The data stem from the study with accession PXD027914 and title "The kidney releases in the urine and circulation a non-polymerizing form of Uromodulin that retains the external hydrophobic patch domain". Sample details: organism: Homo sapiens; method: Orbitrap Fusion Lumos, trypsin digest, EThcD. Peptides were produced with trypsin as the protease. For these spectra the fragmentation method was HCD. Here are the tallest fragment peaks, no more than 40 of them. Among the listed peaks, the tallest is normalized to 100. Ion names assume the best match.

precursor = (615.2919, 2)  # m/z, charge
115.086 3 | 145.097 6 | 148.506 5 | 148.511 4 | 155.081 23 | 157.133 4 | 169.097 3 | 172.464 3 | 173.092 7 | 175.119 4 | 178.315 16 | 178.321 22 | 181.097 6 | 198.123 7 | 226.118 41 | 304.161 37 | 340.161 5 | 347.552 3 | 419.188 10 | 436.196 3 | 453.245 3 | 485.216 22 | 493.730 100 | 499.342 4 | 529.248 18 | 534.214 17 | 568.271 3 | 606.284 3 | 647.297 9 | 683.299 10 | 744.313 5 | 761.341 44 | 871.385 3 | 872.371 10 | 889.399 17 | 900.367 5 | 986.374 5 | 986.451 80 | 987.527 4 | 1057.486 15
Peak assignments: 175.119 [y1 +R], 304.161 [y2 +E], 419.188 [y3 +D], 534.214 [y4 +D], 647.297 [y5 +L], 761.341 [y6 +N], 889.399 [y7 +Q], 986.451 [y8 +P], 493.730 [y8++], 1057.486 [y9 +A], 529.248 [y9++], 173.092 [b2 +AT], 744.313 [y6-NH3], 871.385 [y7-H2O], 872.371 [y7-NH3], 436.196 [y7-H2O++], 485.216 [y8-NH3++], 155.081 [b2-H2O], 226.118 [b3-H2O], 145.097 [a2], 606.284 [prec-H2O++], 169.097 [AP internal], 340.161 [PQN internal], 453.245 [PQNL internal], 568.271 [PQNLD internal], 683.299 [PQNLDD internal]
Suggested sequence: ATAPQNLDDER (99%)
Elemental formula: C49H80N16O21 | Monoisotopic mass: 1228.5684 Da | Mass error: +0.7 ppm | Intensity explained: 85% | Bonds covered: 9 of 10 | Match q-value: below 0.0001 | Measured neutral mass: 1228.569 Da | Order not shown by the fragments: A1-T2